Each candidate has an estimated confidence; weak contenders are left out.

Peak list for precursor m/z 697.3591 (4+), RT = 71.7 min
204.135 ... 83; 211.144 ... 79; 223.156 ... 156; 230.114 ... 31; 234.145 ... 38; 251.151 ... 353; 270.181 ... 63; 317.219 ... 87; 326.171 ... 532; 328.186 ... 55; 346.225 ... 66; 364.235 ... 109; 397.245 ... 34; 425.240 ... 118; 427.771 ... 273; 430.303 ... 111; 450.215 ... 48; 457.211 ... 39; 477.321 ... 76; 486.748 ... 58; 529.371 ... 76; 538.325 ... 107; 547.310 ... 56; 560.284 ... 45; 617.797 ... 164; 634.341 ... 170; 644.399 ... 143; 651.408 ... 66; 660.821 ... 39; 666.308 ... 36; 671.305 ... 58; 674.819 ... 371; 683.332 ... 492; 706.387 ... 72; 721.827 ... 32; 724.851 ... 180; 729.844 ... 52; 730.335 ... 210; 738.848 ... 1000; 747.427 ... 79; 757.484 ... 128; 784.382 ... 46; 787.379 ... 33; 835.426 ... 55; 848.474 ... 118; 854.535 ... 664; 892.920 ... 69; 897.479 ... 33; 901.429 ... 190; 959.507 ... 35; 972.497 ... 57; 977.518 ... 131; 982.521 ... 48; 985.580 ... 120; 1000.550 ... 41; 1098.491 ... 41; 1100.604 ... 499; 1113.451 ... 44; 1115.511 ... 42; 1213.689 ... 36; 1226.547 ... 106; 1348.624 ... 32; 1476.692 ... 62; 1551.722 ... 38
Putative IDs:
#1 HLLLNDEHFDNQPIDMPLDVLLGK, probability 0.99
Molecular formula: C125H196N32O38S; Theoretical neutral mass: 2785.4109 Da; Error: -1.3 ppm; Matched intensity: 77%; Species: Photorhabdus laumondii
Identified fragments: 738.848 b12^2 | 854.535 y8 | 326.171 int. PID | 1100.604 y10 | 674.819 b11^2 | 251.151 b2 | 427.771 y8^2 | 730.335 b12-NH3^2 | 901.429 b15^2 | 617.797 b10^2 | 223.156 a2 | 644.399 y6 | 757.484 y7 | 985.580 y9 | 425.240 int. PLDV | 430.303 y4 | 364.235 b3 | 538.325 int. PLDVL | 317.219 y3 | 204.135 y2 | 211.144 int. PI | 477.321 b4 | 529.371 y5 | 706.387 b6 | 892.920 b15-NH3^2 | 346.225 b3-H2O | 651.408 int. PLDVLL | 1476.692 b12 | 486.748 b8^2 | 972.497 b8 | 328.186 int. LDV | 835.426 b7 | 729.844 b12-H2O^2 | 450.215 b11^3 | 560.284 b9^2 | 457.211 int. PIDM | 1213.689 y11 | 666.308 b11-NH3^2 | 787.379 b13^2 | 1348.624 b11
Likely also present: IGVVSVTGADTLETLSAELSK, 3+, precursor 697.38. Ions: 234.145 y2 | 270.181 b3 | 547.310 y5 | 634.341 y6 | 747.427 y7 | 848.474 y8 | 977.518 y9

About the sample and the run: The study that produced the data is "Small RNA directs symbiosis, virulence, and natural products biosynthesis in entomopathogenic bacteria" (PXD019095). Sample species: Photorhabdus laumondii. The proteins had been digested by trypsin. The experiment used Q Exactive as its mass spectrometer.